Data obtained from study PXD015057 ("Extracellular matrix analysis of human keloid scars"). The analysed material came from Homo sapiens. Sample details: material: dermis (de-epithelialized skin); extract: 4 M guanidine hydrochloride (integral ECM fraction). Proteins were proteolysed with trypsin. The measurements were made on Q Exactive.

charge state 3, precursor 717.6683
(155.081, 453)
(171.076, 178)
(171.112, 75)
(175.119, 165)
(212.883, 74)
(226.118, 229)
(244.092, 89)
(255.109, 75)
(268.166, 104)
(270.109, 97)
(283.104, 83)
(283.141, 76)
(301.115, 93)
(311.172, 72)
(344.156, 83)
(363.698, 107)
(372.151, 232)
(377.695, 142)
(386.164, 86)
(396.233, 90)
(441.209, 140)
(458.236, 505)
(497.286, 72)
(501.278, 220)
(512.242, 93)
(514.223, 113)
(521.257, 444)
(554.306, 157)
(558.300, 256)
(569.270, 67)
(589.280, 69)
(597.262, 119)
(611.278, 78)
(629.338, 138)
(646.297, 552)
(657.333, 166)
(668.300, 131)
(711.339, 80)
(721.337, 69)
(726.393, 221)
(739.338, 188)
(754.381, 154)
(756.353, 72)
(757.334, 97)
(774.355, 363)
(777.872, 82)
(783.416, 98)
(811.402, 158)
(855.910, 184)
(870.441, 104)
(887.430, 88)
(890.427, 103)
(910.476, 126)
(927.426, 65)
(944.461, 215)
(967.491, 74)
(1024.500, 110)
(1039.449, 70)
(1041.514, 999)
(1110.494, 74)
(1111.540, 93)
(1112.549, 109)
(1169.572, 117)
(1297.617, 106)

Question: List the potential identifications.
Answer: GDAGAPGAP[Oxidation]GSQGAPGLQGMPGER (confidence 0.85)

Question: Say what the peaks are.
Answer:
y1 175.119
y4 458.236
y5 589.280
y6 646.297
y7 774.355
y8 887.430
y9 944.461
y10 1041.514
y10^2 521.257
y11 1112.549
y12 1169.572
y13 1297.617
y15^2 721.337
y16^2 777.872
y19^2 890.427
b3 244.092
b4 301.115
b5 372.151
b8 597.262
b13 1039.449
b14 1110.494
y3-NH3 344.156
y4-NH3 441.209
y7-H2O 756.353
y7-NH3 757.334
y9-NH3 927.426
y10-NH3 1024.500
b4-H2O 283.104
a8 569.270
int. PG 155.081
int. P[Oxidation]G 171.076
int. GL 171.112
int. GAP 226.118
int. PGL 268.166
int. GAPG 283.141
int. P[Oxidation]GSQ 386.164
int. P[Oxidation]GSQGA 514.223

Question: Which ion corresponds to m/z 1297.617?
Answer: Assignment for m/z 1297.617: y13, i.e. the last 13 residues (QGAPGLQGMPGER), charge 1+.

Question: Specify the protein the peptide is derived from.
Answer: Collagen alpha-1(I) chain (COL1A1, P02452), residues 710 to 733.